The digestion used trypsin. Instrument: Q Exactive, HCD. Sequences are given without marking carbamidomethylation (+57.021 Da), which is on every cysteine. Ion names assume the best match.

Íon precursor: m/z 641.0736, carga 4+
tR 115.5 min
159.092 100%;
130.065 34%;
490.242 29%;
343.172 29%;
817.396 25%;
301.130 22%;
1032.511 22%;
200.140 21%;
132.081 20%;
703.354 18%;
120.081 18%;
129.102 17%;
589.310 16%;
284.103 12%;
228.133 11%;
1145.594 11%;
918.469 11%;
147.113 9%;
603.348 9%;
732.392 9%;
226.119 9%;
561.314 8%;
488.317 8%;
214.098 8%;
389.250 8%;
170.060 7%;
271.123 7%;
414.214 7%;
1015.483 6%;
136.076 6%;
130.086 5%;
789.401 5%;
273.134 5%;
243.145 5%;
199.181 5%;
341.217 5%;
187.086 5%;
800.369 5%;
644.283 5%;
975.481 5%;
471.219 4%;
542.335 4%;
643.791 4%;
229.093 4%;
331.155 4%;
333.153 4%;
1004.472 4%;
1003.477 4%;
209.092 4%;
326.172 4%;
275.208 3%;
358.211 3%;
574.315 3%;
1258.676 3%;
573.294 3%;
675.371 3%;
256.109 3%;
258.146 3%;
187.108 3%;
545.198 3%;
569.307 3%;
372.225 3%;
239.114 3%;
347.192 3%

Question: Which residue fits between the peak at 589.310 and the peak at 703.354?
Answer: Gap of 114.044 observed, consistent with residue mass 114.043 for asparagine (N).

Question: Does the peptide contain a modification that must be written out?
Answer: Modifications to report: none.

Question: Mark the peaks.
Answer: 147.113: y1+ | 275.208: y2+ | 389.250: y3+ | 488.317: y4+ | 603.348: y5+ | 732.392: y6+ | 918.469: y7+ | 1032.511: y8+ | 1145.594: y9+ | 1258.676: y10+ | 343.172: b3+ | 490.242: b4+ | 589.310: b5+ | 703.354: b6+ | 817.396: b7+ | 1003.477: b8+ | 129.102: y1-H2O+ | 130.086: y1-NH3+ | 372.225: y3-NH3+ | 1015.483: y8-NH3+ | 800.369: b7-NH3+ | 643.791: b10-NH3++ | 561.314: a5+ | 789.401: a7+ | 975.481: a8+ | 200.140: int. NL-CO | 228.133: int. NL | 229.093: int. NN | 243.145: int. NK | 273.134: int. NW-CO | 301.130: int. NW | 341.217: int. NLI | 414.214: int. WNL | 545.198: int. NWED | 120.081: F immonium | 159.092: W immonium | 1004.472: b8+ iso1

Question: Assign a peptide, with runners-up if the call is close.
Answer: RADFVNNWWNLINWEDVNKK
Confidence: 99%

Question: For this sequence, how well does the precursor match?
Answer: With a calculated m/z of 641.0726, the error comes to +1.6 ppm.

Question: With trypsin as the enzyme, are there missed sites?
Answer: The chain stayed uncut after R1 and K19, which makes 2.

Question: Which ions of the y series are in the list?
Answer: y1, y2, y3, y4, y5, y6, y7, y8, y9 and y10.

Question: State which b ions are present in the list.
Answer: b3, b4, b5, b6, b7 and b8.